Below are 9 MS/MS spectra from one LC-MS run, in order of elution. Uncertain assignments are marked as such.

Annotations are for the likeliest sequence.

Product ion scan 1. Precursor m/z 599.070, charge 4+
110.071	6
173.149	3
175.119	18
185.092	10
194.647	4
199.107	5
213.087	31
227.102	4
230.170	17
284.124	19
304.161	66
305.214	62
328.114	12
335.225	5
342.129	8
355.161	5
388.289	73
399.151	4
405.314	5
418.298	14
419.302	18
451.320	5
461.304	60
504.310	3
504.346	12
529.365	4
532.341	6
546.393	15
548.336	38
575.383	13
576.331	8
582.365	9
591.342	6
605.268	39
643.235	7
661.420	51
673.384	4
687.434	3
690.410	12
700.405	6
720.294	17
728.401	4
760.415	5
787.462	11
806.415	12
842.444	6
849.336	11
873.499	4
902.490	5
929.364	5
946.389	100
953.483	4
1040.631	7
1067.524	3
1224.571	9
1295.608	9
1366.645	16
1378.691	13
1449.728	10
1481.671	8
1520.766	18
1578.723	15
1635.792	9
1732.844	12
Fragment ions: 175.12 y1; 284.12 internal PDA; 304.16 y2; 305.21 whole tag; 328.11 internal DPD; 342.13 internal PED; 355.16 internal PDAA; 399.15 internal DPDA; 529.37 b2-NH3; 546.39 b2; 575.38 internal AAK[TMTpro]; 605.27 y4; 643.24 internal PEDWD; 661.42 b3; 690.41 internal DAAK[TMTpro]; 720.29 y5; 760.42 internal K[TMTpro]DPD; 787.46 internal PDAAK[TMTpro]; 849.34 y6; 873.50 b5; 929.36 y7-NH3; 946.39 y7; 1378.69 y8; 1449.73 y9; 1520.77 y10; 1635.79 y11; 1732.84 y12
Possible peptides: {"IK[TMTpro]DPDAAK[TMTpro]PEDWDER": "99%"}
Theoretical neutral mass: 2392.2520 Da; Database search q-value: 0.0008; Precursor neutral mass: 2392.251 Da; Stretches of unproven order: I1-K2, W12-D13

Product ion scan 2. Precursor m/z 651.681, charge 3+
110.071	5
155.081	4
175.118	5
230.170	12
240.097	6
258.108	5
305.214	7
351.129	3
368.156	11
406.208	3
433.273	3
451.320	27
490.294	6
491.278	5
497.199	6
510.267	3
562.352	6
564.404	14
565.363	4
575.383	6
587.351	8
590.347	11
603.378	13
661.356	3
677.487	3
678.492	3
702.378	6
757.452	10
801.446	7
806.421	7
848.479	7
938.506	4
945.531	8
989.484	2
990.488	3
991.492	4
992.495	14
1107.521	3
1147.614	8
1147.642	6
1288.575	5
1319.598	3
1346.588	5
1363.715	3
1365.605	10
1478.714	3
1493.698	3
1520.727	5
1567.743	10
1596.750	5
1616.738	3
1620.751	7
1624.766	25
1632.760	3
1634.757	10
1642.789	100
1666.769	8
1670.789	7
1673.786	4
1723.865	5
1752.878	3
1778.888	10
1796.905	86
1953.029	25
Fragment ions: 305.21 whole tag; 451.32 y1; 562.35 b3; 564.40 y2; 806.42 b5; 1147.61 y7; 1288.58 b9; 1478.71 y10; 1953.03 precursor
Possible peptides: {"[TMTpro]-GLSEDTTEETLK[TMTpro] and a sodium ion in place of a proton (+21.982 Da), position not fixed by the fragments": "40%", "other": "60%"}
Precursor neutral mass: 1952.021 Da

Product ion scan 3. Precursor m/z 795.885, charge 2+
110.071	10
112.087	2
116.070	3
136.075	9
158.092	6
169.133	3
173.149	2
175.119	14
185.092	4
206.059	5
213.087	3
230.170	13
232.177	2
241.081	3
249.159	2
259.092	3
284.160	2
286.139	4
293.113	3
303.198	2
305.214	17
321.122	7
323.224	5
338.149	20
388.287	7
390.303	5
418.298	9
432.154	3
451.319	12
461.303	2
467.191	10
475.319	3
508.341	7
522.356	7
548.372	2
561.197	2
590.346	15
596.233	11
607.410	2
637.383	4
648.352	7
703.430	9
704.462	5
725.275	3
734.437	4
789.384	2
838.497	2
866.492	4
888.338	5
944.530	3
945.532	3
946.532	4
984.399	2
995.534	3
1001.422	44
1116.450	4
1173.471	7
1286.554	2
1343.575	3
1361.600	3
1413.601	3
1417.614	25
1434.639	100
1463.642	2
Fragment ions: 112.09 R-NH3 immonium; 136.08 Y immonium; 158.09 y1-NH3; 175.12 y1; 286.14 internal GDL; 305.21 whole tag; 321.12 y2-NH3; 338.15 y2; 390.30 a1; 418.30 b1; 467.19 y3; 475.32 b2; 590.35 b3; 596.23 y4; 703.43 b4; 725.28 y5; 838.50 a5; 866.49 b5; 888.34 y6; 984.40 y7-NH3; 995.53 b6; 1001.42 y7; 1116.45 y8; 1173.47 y9
Possible peptides: {"[TMTpro]-LGDLYEEEM[Dioxidation]R": "90%"}
Theoretical neutral mass: 1589.7568 Da; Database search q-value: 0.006; Precursor neutral mass: 1589.755 Da; Stretches of unproven order: none

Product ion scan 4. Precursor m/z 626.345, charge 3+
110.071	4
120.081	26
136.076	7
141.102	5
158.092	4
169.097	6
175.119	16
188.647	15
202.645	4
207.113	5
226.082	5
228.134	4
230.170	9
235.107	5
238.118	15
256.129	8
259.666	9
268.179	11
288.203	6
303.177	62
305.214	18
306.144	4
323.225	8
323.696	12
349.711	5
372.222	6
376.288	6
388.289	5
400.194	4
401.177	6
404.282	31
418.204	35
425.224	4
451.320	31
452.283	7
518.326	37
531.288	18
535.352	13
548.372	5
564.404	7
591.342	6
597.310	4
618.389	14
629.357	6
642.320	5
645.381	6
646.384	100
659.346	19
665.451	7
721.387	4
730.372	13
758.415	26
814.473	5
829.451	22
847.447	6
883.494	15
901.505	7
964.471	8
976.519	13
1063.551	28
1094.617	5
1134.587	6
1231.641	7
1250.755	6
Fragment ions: 120.08 F immonium; 141.10 internal PA-CO; 158.09 y1-NH3; 169.10 internal PA; 175.12 y1; 207.11 internal SF-CO; 228.13 internal VQ; 235.11 internal SF; 238.12 internal PAS-H2O; 256.13 internal PAS; 303.18 y3; 305.21 whole tag; 306.14 internal ASF; 376.29 a1; 400.19 y4-H2O; 401.18 y4-NH3; 404.28 b1; 418.20 y4; 518.33 b2; 531.29 y5; 618.39 a3; 629.36 b3-NH3; 642.32 y6-NH3; 646.38 b3; 659.35 y6; 758.42 y7; 814.47 b5; 829.45 y8; 883.49 b6-H2O; 901.51 b6; 976.52 y9; 1063.55 y10; 1134.59 y11; 1231.64 y12
Possible peptides: {"[TMTpro]-VNQPASFAVQLN[Deamidated]GAR": "99%"}
Theoretical neutral mass: 1876.0128 Da; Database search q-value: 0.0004; Precursor neutral mass: 1876.013 Da; Stretches of unproven order: G13-A14

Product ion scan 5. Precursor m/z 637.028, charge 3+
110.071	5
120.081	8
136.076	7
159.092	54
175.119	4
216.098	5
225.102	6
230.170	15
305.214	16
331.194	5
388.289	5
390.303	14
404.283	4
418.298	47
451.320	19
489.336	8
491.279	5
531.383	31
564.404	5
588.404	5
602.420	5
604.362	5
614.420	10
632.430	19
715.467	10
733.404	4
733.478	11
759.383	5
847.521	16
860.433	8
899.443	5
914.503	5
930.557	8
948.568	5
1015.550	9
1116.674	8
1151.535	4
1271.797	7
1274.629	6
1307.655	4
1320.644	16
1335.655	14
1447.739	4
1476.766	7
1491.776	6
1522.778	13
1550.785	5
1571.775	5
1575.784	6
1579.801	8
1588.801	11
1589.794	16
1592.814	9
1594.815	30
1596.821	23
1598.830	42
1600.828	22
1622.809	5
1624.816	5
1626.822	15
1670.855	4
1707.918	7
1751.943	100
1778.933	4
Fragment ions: none made
Possible peptides: unknown
Precursor neutral mass: 1908.062 Da

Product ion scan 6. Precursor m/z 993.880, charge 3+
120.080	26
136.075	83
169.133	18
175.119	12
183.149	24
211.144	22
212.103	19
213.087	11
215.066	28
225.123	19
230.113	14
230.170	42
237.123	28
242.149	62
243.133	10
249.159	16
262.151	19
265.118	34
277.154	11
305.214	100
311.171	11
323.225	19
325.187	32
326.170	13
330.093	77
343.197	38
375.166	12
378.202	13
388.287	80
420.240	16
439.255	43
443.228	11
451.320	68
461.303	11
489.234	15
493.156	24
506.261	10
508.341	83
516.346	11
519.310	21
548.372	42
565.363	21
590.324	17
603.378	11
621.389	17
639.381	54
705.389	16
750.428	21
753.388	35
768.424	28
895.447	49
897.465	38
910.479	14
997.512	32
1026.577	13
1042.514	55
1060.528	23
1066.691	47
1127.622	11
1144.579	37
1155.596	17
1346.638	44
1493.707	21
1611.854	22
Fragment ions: 136.08 Y immonium; 225.12 b2-NH3; 242.15 b2; 305.21 whole tag; 325.19 b3-H2O; 326.17 b3-NH3; 343.20 b3; 378.20 internal TYL; 439.26 internal PIID; 451.32 y1; 489.23 b4-NH3; 506.26 b4; 508.34 y2; 603.38 internal STK[TMTpro]-H2O; 621.39 internal STK[TMTpro]; 639.38 y3; 750.43 internal ESTK[TMTpro]; 768.42 y4; 897.47 y5; 1042.51 y6-H2O; 1060.53 y6; 1155.60 y7-H2O; 1611.85 y11
Possible peptides: {"IQTYLESTK[TMTpro]PIIDLYEEMGK[TMTpro]": "99%"}
Theoretical neutral mass: 2978.6172 Da; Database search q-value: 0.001; Precursor neutral mass: 2978.618 Da; Stretches of unproven order: I1-Q2, L5-K9, P10-L14

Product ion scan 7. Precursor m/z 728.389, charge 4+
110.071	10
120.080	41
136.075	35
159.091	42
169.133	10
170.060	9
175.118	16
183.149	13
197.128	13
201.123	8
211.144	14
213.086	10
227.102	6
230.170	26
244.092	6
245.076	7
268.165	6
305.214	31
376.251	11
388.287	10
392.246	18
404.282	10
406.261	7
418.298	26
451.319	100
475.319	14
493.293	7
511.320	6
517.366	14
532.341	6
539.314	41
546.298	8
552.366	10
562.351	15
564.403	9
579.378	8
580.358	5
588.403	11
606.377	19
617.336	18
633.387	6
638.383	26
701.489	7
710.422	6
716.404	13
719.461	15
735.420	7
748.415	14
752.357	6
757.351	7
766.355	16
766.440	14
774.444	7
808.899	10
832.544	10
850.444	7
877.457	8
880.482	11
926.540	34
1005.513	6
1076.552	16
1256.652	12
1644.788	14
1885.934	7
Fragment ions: 175.12 y1; 305.21 whole tag; 406.26 b1; 493.29 b2; 546.30 y5; 606.38 b3; 617.34 y6; 716.40 y7; 735.42 b4; 850.44 b5; 926.54 y9; 1644.79 b12; 1885.93 b14
Possible peptides: {"[TMTpro]-TSIEDQDELSSLLQVPLVAGTVNR and a sodium ion in place of a proton (+21.982 Da), position not fixed by the fragments": "90%"}
Precursor neutral mass: 2909.527 Da

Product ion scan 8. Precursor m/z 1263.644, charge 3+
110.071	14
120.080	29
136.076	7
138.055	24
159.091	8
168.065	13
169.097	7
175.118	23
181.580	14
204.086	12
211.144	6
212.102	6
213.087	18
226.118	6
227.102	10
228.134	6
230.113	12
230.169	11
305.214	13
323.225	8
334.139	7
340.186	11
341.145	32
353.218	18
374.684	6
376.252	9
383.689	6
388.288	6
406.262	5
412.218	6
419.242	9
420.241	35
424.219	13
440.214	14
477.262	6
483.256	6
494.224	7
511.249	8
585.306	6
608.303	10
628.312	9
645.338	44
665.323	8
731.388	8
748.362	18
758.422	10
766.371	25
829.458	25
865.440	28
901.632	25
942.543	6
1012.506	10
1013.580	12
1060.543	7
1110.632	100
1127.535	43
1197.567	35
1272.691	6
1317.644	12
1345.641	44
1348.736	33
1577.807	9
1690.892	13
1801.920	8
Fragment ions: 110.07 H immonium; 120.08 F immonium; 169.10 internal PA; 175.12 y1; 211.14 internal IP; 213.09 internal PD; 227.10 internal PE; 228.13 internal QV; 305.21 whole tag; 334.14 internal FDA; 340.19 internal IPE; 341.15 internal PDQ; 353.22 internal PALA; 419.24 y3; 420.24 b1; 440.21 internal PDQV; 477.26 b2; 511.25 internal PDQVA; 608.30 b3; 628.31 y5-NH3; 645.34 y5; 665.32 b4; 748.36 b5-H2O; 758.42 y6; 766.37 b5; 829.46 y7; 865.44 b6; 942.54 y8; 1012.51 b7; 1013.58 y9; 1060.54 y29^3; 1110.63 y10; 1127.54 b8; 1317.64 a10; 1345.64 b10; 1348.74 y12; 1577.81 y14; 1690.89 y15; 1801.92 y16-NH3
Possible peptides: {"[TMTpro]-DGMGTVFDAFPDQVAIQLNDTHPALAIPELMR with an M+2 precursor": "98%"}
Theoretical neutral mass: 3785.9082 Da; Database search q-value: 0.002; Precursor neutral mass: 3787.910 Da (M+2 peak); Stretches of unproven order: A9-F10, P11-Q17, N19-D20, T21-H22, P28-E29, L30-M31

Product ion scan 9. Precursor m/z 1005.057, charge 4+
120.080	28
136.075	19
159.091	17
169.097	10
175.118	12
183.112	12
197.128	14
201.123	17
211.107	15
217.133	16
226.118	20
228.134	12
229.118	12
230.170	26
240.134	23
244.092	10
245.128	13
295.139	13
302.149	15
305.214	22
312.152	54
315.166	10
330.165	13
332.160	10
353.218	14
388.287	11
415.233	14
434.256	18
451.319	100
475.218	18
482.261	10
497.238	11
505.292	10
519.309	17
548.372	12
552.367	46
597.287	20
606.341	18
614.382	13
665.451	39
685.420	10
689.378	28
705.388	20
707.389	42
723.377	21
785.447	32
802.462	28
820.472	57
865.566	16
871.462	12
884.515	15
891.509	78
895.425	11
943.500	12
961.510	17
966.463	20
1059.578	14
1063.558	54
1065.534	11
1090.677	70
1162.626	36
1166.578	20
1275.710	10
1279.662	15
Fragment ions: 240.13 internal PAA; 305.21 whole tag; 315.17 internal SLN; 353.22 internal LPAA; 434.26 b1; 451.32 y1; 482.26 internal PAAIE; 505.29 b2; 552.37 y2; 597.29 internal PAAIED; 606.34 b3; 665.45 y3; 689.38 b4-H2O; 707.39 b4; 802.46 b5-H2O; 820.47 b5; 865.57 y5; 891.51 b6; 1090.68 y7
Possible peptides: {"[TMTpro]-EATTLANGVLASLNLPAAIEDVSGDTVPQSILTK[TMTpro]": "90%"}
Theoretical neutral mass: 4016.2178 Da; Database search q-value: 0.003; Precursor neutral mass: 4016.199 Da; Stretches of unproven order: N7-V27, P28-Q29, S30-I31

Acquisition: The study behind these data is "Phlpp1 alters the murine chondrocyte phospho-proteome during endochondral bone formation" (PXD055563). This one is from Mus musculus. Experimental condition: material: chondrocytes; extract: total protein (unenriched); fraction: 04. The digestion used trypsin. The mass spectrometer used for acquisition was Orbitrap Fusion Lumos.